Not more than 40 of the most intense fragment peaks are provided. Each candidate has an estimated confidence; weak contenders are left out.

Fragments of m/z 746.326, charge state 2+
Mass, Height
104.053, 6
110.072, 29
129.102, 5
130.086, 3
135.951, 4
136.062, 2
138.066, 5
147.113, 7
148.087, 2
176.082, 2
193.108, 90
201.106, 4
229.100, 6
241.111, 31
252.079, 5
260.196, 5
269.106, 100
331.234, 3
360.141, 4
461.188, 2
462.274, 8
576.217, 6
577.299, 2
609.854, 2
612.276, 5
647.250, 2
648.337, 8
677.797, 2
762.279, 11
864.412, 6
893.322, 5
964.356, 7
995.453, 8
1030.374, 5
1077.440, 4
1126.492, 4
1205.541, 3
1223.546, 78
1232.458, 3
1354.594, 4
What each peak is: 147.11 y1+ +K; 260.20 y2+ +L; 331.23 y3+ +A; 462.27 y4+ +M; 577.30 y5+ +D; 648.34 y6+ +A; 864.41 y8+ +TD; 995.45 y9+ +M; 1126.49 y10+ +M; 1223.55 y11+ +P; 612.28 y11++; 1354.59 y12+ +M; 677.80 y12++; 269.11 b2+ +HM; 1030.37 b9+; 1232.46 b11+ +MA; 129.10 y1-H2O+; 130.09 y1-NH3+; 1205.54 y11-H2O+; 241.11 a2+; 201.11 internal-MP-CO; 229.10 internal-MP; 360.14 internal-MPM; 461.19 internal-PMMT; 576.22 internal-PMMTD; 647.25 internal-PMMTDA; 104.05 M immonium; 110.07 H immonium
Top candidate: HMPMMTDADMALK (almost certain, 99%)
Theoretical neutral mass: 1490.6390 Da
Explained intensity: 71%
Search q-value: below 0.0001
Protein match: Catalase-peroxidase (katG, A1B4Z0)
Position in protein: 371-383
Neutral mass: 1490.637 Da

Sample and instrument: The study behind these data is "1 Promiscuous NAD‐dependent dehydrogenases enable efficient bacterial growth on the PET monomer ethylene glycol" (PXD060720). The sample is from Paracoccus denitrificans SD1. Sample details: material: cells. Cleaved with trypsin. Acquisition: HCD on Orbitrap Exploris 480.